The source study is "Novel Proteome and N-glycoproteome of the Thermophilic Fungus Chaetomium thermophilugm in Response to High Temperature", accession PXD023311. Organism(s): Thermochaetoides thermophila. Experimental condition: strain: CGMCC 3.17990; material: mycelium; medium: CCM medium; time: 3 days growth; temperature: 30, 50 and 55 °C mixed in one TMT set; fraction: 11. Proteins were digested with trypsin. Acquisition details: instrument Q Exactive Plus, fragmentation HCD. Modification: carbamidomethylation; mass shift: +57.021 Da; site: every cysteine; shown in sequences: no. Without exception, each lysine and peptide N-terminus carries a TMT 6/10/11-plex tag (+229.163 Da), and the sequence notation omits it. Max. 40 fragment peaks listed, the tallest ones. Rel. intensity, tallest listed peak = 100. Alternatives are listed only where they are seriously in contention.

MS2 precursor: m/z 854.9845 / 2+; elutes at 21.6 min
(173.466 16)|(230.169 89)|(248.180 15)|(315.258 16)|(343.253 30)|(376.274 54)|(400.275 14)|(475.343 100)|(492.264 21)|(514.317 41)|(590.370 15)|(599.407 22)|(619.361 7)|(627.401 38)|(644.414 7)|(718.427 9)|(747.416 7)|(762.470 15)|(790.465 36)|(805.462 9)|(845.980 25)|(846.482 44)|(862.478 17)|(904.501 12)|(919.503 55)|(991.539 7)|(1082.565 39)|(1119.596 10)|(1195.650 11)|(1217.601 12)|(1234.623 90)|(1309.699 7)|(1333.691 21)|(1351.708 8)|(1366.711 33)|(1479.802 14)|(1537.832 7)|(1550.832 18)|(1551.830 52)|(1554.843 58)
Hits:
  LGNLYGGSQDVK (99%)
Chemical formula: C70[13C]8H127N17[15N]2O23
Error: -1.0 ppm
Intensity explained: 79%
Cleavages seen: 11 of 11
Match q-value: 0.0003
Protein: cAMP-dependent protein kinase (CTHT_0023760, G0S518)
Position in protein: 429-440
Taxon: Chaetomium thermophilum
Order not fixed by the main ion series: none
Explained peaks: 475.343 (y2); 1234.623 (b10); 230.169 (whole tag); 919.503 (y7); 376.274 (y1); 846.482 (p-H2O^2 13C); 514.317 (b3); 1082.565 (y8); 627.401 (b4); 790.465 (b5); 1366.711 (y11); 343.253 (b1); 845.980 (p-H2O^2); 599.407 (a4); 1333.691 (b11); 862.478 (y6); 315.258 (a1); 590.370 (y3); 762.470 (a5); 400.275 (b2); 1217.601 (b10-NH3); 904.501 (b7); 1195.650 (y9); 1119.596 (b9); 805.462 (y5); 718.427 (y4); 991.539 (b8); 1309.699 (y10)